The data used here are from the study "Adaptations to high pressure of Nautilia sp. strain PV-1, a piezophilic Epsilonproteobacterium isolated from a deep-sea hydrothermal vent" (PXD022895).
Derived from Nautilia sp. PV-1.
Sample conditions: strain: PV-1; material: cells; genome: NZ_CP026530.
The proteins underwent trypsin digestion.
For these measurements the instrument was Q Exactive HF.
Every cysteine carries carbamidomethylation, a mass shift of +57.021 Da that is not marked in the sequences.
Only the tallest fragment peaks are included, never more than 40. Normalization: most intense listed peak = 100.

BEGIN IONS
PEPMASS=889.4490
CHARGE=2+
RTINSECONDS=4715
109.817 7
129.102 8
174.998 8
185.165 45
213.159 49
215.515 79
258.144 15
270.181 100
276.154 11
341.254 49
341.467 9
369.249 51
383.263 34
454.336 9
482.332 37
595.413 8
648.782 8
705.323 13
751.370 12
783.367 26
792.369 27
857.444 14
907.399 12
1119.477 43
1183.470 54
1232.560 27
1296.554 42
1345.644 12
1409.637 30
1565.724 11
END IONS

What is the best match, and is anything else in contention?
VIGVLIM[+15.9949]EDESGKDEK
Confidence: 99%

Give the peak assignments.
y2 at 276.154; y7 at 792.369; y8 at 907.399; y10 at 1183.470; y11 at 1296.554; y11++ at 648.782; y12 at 1409.637; y12++ at 705.323; y14 at 1565.724; y14++ at 783.367; b2 at 213.159; b3 at 270.181; b4 at 369.249; b5 at 482.332; b6 at 595.413; y1-H2O at 129.102; y2-H2O at 258.144; y10-CH4SO at 1119.477; y11-CH4SO at 1232.560; y12-CH4SO at 1345.644; y14-CH4SO++ at 751.370; a2 at 185.165; a4 at 341.254; a5 at 454.336; precursor-CH4SO++ at 857.444; int IGVL at 383.263